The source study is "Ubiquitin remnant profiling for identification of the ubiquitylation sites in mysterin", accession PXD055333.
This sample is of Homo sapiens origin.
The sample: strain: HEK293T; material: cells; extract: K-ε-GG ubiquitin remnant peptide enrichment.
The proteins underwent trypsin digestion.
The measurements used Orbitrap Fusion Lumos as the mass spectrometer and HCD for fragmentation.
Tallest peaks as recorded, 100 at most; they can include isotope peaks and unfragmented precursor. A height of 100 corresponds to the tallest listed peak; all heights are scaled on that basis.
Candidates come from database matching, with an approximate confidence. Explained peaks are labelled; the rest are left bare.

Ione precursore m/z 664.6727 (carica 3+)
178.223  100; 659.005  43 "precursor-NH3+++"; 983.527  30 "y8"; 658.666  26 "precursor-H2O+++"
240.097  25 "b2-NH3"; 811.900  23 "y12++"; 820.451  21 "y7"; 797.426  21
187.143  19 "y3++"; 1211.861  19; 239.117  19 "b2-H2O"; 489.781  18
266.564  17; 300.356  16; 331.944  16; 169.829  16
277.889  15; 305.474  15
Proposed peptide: QQIMEK[GG]HYGFNEILK
Match confidence: probable, 90%
Also possible: none found
Modifications: a diglycine remnant of ubiquitin on K6
Elemental formula: C89H138N24O26S
Calculated mass: 1990.9935 Da
Precursor mass error: +1.4 ppm
Intensity explained: 45%
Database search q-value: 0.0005
Taxon: Homo sapiens
Observed mass: 1990.996 Da
Order not shown by the fragments: Q1-I3, M4-H7, G9-E12, I13-K15